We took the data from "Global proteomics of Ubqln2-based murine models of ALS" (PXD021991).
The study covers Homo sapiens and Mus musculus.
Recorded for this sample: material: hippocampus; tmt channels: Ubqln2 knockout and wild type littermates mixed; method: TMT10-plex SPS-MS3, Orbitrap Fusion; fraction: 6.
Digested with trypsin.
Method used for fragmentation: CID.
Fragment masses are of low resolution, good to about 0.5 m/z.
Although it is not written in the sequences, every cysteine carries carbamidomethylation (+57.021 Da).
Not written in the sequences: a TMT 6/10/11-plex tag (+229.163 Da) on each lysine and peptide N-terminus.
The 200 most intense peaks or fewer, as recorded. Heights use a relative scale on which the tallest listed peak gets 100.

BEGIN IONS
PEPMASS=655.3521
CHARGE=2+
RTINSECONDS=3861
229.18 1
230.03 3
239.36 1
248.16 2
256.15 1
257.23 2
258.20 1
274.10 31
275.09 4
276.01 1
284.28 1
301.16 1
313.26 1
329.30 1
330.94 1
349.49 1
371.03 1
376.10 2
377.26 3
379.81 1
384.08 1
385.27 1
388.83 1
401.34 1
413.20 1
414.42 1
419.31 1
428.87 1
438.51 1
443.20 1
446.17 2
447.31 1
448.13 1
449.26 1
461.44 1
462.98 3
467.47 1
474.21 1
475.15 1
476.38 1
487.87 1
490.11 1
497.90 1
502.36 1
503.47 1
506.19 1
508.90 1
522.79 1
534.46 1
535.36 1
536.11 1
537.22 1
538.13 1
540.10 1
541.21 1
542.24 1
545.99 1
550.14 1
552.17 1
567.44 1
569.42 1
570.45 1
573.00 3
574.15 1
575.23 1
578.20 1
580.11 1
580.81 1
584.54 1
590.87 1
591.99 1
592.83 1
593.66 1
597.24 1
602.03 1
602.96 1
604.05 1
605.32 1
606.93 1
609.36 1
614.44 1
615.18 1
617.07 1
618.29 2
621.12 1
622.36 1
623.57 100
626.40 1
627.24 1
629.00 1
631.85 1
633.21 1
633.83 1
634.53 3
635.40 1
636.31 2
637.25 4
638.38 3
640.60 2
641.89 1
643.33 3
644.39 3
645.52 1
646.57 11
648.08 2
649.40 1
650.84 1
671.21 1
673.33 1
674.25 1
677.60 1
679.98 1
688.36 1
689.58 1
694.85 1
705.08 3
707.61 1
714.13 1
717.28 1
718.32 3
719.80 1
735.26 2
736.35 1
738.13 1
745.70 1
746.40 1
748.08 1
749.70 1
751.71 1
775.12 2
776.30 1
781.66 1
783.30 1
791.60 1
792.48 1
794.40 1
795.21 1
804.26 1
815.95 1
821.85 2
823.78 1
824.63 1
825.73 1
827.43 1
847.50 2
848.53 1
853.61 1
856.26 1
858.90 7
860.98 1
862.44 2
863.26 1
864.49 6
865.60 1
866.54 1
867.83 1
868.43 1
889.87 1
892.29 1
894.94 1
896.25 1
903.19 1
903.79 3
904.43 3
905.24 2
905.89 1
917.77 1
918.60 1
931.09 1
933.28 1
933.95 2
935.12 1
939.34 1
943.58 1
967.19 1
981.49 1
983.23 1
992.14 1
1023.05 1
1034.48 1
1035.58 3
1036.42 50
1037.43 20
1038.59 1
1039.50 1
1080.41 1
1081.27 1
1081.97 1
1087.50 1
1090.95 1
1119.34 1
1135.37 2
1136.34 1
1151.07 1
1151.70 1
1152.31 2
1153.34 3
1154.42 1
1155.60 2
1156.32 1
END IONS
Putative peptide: FASTVQ(deam)GDVR
Estimated confidence: firm
Theoretical neutral mass: 1308.6877 Da | Cleavages seen: 5 of 9 | From protein: Ketimine reductase mu-crystallin (Crym, O54983) | Residues: 176-185 | Taxon: Mus musculus | Residues whose order the peaks leave open: A2-T4, G7-D8, V9-R10
What each peak is:
274.10 y2
446.17 y4
377.26 b1
636.31 b4
735.26 b5
864.49 b6
1036.42 b8
257.23 y2-NH3
718.32 b5-NH3
904.43 b7-NH3
646.57 precursor-H2O^2
447.31 y4 M+1
736.35 b5 M+1
865.60 b6 M+1
905.24 b7-NH3 M+1
1037.43 b8 M+1